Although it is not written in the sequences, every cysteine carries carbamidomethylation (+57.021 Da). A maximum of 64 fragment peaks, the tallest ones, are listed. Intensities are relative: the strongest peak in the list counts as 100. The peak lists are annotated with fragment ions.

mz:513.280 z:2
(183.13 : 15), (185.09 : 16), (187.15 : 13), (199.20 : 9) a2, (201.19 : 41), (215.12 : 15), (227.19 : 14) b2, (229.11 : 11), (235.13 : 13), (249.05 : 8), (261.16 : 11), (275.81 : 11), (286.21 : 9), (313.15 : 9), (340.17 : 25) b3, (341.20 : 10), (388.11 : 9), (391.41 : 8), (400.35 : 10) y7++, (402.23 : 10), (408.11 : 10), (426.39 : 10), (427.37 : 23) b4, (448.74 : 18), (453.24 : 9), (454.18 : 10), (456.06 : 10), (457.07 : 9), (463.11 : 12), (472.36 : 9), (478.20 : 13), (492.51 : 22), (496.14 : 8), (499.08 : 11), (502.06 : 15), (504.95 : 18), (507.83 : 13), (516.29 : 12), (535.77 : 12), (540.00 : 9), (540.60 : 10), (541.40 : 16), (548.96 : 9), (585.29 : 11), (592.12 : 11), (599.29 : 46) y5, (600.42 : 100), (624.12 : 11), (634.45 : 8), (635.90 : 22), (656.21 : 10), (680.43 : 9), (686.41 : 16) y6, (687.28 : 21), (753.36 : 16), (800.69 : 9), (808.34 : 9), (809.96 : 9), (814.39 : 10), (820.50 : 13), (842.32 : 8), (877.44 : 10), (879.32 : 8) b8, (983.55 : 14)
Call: [Gln->pyro-Glu]-QDLSPELLK (0.95)
Mods: cyclisation to pyroglutamate on the N-terminus | Molecular formula: C46H76N10O16 | Monoisotopic mass: 1024.5441 Da | Explained intensity: 16% | Bonds covered: 4 of 8 | Measured neutral mass: 1024.545 Da | Order not fixed by the main ion series: Q1-D2, P5-L8

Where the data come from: The sample analysed here came from Mus musculus. Conditions of this sample: material: oncogene-expressing (E1A, HRas G12V) mouse embryonic fibroblasts; genotype: Rnf144b knockdown (shRNA); medium: DMEM with 10% FBS. The digestion used trypsin. The spectra come from Orbitrap Eclipse, and fragmentation was by HCD. Low-resolution MS/MS; allow 0.5 m/z on fragment masses.